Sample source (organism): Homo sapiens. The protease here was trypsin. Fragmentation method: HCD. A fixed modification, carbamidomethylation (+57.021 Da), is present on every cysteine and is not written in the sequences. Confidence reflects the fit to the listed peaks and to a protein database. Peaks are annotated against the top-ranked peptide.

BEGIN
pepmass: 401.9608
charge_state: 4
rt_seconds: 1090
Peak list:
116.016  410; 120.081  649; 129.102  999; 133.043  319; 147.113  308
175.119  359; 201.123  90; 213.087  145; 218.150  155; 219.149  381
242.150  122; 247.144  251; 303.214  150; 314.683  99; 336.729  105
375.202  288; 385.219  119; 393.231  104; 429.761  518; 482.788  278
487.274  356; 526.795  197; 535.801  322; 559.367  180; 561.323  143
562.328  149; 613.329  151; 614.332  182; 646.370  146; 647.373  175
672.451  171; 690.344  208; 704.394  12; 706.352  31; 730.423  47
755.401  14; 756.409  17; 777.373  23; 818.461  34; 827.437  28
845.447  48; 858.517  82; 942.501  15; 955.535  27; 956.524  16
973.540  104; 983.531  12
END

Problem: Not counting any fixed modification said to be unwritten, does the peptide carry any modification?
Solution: Modifications to report: none.

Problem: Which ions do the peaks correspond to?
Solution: y1 (147.113) | y2 (303.214) | y4 (559.367) | y5 (672.451) | y5²⁺ (336.729) | y7 (858.517) | y7²⁺ (429.761) | y8 (973.540) | y8²⁺ (487.274) | y9²⁺ (535.801) | b2 (247.144) | b3 (375.202) | y1-H2O (129.102) | y8-H2O (955.535) | y9-H2O²⁺ (526.795) | a2 (219.149) | internal PD (213.087) | internal LQ (242.150) | imm(F) (120.081) | imm(C(cam)) (133.043)

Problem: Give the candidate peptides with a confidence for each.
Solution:
1. FVQCPDGELQKRK (confidence 0.99)